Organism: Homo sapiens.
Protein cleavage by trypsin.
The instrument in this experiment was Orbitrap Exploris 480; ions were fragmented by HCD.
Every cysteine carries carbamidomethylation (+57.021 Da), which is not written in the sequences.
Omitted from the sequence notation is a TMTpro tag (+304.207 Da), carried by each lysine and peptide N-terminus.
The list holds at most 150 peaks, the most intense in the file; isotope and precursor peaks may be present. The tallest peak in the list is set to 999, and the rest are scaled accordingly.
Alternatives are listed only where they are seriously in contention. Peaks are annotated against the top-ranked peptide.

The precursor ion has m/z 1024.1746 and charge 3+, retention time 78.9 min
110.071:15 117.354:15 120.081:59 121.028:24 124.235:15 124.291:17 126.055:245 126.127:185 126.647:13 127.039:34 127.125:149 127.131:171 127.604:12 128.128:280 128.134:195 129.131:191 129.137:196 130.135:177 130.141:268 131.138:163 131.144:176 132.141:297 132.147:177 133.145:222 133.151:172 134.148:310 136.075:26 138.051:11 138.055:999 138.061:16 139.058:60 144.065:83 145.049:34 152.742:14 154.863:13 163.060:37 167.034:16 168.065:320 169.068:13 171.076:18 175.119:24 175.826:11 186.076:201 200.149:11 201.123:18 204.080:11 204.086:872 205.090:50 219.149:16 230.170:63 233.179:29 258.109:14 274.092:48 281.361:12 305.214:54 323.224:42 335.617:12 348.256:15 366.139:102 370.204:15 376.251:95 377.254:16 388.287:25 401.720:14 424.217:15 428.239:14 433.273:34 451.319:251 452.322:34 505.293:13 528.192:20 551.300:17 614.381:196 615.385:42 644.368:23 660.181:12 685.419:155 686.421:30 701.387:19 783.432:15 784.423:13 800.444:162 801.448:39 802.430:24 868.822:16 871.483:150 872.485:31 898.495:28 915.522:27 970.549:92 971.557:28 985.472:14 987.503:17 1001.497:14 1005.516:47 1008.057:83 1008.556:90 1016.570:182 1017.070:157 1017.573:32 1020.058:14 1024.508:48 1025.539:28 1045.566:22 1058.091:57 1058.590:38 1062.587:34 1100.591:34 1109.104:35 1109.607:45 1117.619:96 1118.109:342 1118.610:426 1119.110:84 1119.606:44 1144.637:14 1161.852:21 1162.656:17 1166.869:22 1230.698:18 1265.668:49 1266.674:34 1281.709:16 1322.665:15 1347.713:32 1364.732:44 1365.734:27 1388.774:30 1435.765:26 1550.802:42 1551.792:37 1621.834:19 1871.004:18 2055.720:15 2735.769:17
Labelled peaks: 451.319 -> y1 | 614.381 -> y2 | 685.419 -> y3 | 800.444 -> y4 | 871.483 -> y5 | 970.549 -> y6 | 1117.619 -> y7 | 1230.698 -> y8 | 1388.774 -> y10 | 376.251 -> b1 | 433.273 -> b2 | 644.368 -> b4 | 701.387 -> b5 | 802.430 -> b6 | 915.522 -> b7 | 1062.587 -> b8 | 1347.713 -> b11 | 1100.591 -> y7-NH3 | 784.423 -> b6-H2O | 898.495 -> b7-NH3 | 1045.566 -> b8-NH3 | 1144.637 -> b9-NH3 | 348.256 -> a1 | 138.055 -> HexNAc fragment oxonium | 144.065 -> HexNAc fragment oxonium | 168.065 -> HexNAc-2H2O oxonium | 186.076 -> HexNAc-H2O oxonium | 204.086 -> HexNAc oxonium | 366.139 -> HexHexNAc oxonium | 528.192 -> Hex2HexNAc oxonium | 1016.570 -> Y0^2 | 1118.109 -> Y1^2 | 258.109 -> internal-ADA | 120.081 -> imm. F | 136.075 -> imm. Y | 305.214 -> intact tag | 126.127 -> tag reporter | 127.125 -> tag reporter | 127.131 -> tag reporter | 128.128 -> tag reporter | 128.134 -> tag reporter | 129.131 -> tag reporter | 129.137 -> tag reporter | 130.135 -> tag reporter | 130.141 -> tag reporter | 131.138 -> tag reporter | 131.144 -> tag reporter | 132.141 -> tag reporter | 132.147 -> tag reporter | 133.145 -> tag reporter | 133.151 -> tag reporter | 134.148 -> tag reporter | 139.058 -> HexNAc fragment oxonium isotope | 169.068 -> HexNAc-2H2O oxonium isotope | 205.090 -> HexNAc oxonium isotope | 377.254 -> b1 isotope | 452.322 -> y1 isotope | 615.385 -> y2 isotope | 686.421 -> y3 isotope | 801.448 -> y4 isotope | 872.485 -> y5 isotope | 971.557 -> y6 isotope | 1017.070 -> Y0^2 isotope | 1017.573 -> Y0^2 2nd isotope | 1118.610 -> Y1^2 isotope | 1119.110 -> Y1^2 2nd isotope | 1119.606 -> Y1^2 3rd isotope
Interpretation: AGPNGTLFVADAYK carrying about 1038 Da of N-glycan of unsettled composition
Assignment confidence: probable
Also possible: n/a
Neutral mass: 3069.502 Da